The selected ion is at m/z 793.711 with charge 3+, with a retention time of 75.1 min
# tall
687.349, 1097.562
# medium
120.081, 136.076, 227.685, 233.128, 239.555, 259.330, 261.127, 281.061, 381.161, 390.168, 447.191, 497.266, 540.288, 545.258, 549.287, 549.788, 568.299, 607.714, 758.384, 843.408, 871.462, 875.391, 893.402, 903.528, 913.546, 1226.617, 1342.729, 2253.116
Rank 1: QESTVSFNPYEPELAPWAADK
Chance of being right: 90%
Elemental formula: C108H155N25O36; Bond coverage: 7 of 20; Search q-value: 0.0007; Protein: Tyrosine-protein kinase SYK (SYK, P43405); Taxon: Homo sapiens; Precursor neutral mass: 2378.111 Da
Labelled peaks: immonium F (120.081), immonium Y (136.076), internal-PYE (390.168), y10-H2O²⁺ (540.288), b5 (545.258), y10²⁺ (549.287), y10²⁺ 13C (549.788), y6 (687.349), y7 (758.384), y8 (871.462), b8-H2O (875.391), b8 (893.402), y10 (1097.562), y11 (1226.617)

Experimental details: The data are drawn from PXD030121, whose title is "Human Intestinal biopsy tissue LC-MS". Sample: Homo sapiens. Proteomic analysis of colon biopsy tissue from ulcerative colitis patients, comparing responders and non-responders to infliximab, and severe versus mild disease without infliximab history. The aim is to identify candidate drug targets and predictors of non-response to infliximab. Sample details: material: colon biopsy tissue; clinical group: severe ulcerative colitis; treatment: none (no infliximab history). Protease used: trypsin. Spectra were recorded on Orbitrap Exploris 480 using HCD fragmentation.